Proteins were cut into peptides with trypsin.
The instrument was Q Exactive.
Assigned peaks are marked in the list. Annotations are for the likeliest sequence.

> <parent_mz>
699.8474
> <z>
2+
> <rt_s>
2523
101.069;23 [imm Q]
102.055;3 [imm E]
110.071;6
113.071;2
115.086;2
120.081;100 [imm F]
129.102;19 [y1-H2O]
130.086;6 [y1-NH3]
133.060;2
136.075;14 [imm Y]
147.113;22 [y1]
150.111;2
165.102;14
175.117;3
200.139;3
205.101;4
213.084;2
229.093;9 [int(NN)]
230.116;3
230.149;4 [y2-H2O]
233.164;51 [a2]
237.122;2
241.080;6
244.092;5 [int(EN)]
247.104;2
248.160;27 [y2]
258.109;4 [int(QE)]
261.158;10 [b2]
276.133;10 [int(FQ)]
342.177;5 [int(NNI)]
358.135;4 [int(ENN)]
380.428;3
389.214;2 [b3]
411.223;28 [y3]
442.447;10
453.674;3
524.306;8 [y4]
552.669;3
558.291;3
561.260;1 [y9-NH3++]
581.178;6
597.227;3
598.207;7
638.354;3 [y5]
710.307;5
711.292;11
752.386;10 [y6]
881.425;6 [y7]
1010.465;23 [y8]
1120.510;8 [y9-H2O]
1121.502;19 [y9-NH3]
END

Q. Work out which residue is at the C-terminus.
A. K, lysine.

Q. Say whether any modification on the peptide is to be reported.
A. None.

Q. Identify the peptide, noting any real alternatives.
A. IFQEENNIYTK (99%)